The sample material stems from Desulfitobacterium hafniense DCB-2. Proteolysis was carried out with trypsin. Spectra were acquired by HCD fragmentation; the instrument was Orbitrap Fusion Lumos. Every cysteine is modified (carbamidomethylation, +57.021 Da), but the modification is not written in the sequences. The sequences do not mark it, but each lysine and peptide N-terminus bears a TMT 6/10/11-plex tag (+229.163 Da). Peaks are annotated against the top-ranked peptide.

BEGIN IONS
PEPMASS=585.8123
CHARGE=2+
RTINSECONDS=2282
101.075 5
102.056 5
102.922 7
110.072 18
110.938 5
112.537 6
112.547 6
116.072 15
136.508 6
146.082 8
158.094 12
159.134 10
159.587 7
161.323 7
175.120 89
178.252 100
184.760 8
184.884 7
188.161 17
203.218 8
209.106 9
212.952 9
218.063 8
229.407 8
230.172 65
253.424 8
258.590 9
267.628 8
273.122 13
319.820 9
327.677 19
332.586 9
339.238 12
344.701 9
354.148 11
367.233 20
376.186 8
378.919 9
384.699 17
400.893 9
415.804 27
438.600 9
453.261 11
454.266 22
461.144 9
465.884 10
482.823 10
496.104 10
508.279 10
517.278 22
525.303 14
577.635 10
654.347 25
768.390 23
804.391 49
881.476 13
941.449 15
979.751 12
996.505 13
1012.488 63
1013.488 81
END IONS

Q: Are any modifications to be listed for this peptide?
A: No modifications to list.

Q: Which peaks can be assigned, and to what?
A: y_1 +R = 175.12; y_4 +NLD = 517.28; y_7 +SAE = 804.39; b_1 +H = 367.23; b_2 +S = 454.27; b_3 +A = 525.30; b_4 +E = 654.35; b_4²⁺ = 327.68; b_5 +N = 768.39; b_5²⁺ = 384.70; b_6 +L = 881.48; b_7 +D = 996.51; y_1-NH3 = 158.09; y_2-NH3 = 273.12; b_5-NH3²⁺ = 376.19; a_1 = 339.24; immonium E = 102.06; immonium H = 110.07; cleaved tag = 230.17

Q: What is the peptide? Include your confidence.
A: HSAENLDR [99%]

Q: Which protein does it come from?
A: Methyl-accepting chemotaxis sensory transducer (Dhaf_0686, B8FVW4), residues 404 to 411.

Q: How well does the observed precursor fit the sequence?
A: Against the calculated m/z of 585.8069, the error is +9.3 ppm.